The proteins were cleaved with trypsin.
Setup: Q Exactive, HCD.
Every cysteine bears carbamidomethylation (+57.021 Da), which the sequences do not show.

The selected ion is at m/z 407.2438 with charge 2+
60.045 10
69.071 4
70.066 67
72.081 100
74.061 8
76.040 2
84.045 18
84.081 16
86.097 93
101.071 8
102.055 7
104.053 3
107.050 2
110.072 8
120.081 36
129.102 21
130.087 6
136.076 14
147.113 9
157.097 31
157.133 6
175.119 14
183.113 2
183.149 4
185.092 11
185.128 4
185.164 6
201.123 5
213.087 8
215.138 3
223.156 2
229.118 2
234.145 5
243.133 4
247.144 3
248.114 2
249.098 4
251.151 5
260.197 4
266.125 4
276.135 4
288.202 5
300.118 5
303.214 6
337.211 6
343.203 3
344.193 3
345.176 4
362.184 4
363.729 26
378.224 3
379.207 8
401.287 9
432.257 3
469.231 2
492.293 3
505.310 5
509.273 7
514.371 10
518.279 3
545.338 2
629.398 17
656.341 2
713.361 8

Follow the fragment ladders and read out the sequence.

Precursor (2+) at m/z 407.2438: neutral mass 812.473 Da.

In the y series, reading runs from the C-terminus and begins at water plus a proton (19.018):
y1 175.119: +156.101 = R
y2 288.202: +113.083 = L/I
y3 401.287: +113.085 = L/I
y4 514.371: +113.084 = L/I
y5 629.398: +115.027 = D
Between the last y ion and the whole peptide (MH+): 184.08 = possibly P + S

Stepping through the b ions from the N-terminus, beginning from a proton (1.007):
b2 185.092: +184.085 = possibly P + S
b3 300.118: +115.026 = D

Together the steps give [gap 184.085]DLLLR, with each open stretch written as its mass. L stands for leucine or isoleucine, which have the same mass.

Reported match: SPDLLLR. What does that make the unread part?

The gap of 184.085 is SP, calculated 184.085.
Peptide mass: 812.476 Da (calculated).

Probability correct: 98%
Ion assignments:
175.119 → y1
288.202 → y2
401.287 → y3
514.371 → y4
629.398 → y5
363.729 → y6²⁺
185.092 → b2
300.118 → b3
60.045 → a1
157.097 → a2
201.123 → internal-DL-CO
213.087 → internal-PD
229.118 → internal-DL
70.066 → P immonium
86.097 → L/I immonium